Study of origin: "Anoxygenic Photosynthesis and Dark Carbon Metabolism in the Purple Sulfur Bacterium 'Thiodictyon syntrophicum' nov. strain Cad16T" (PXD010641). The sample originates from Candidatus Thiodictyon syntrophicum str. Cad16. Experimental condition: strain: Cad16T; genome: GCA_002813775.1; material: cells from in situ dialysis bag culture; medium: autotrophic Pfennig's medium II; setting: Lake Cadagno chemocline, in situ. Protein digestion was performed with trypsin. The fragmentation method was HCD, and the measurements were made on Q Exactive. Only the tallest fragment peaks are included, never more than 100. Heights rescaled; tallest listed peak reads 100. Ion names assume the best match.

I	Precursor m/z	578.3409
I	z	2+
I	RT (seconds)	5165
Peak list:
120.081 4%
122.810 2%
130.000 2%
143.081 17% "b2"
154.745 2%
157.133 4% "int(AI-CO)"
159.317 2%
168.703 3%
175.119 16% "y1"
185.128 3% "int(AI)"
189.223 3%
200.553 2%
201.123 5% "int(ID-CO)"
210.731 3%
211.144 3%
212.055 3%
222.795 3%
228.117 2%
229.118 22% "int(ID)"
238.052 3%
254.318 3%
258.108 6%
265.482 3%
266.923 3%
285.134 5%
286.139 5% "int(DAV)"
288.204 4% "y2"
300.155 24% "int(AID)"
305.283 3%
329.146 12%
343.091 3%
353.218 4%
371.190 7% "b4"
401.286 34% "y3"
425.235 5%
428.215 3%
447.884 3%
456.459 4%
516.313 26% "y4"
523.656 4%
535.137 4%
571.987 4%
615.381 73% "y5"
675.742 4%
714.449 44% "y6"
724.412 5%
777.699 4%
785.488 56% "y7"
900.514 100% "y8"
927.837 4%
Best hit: AAIDAVVDLIR, probability 99%
Calculated monoisotopic mass: 1154.6659 Da
Matched intensity: 78%
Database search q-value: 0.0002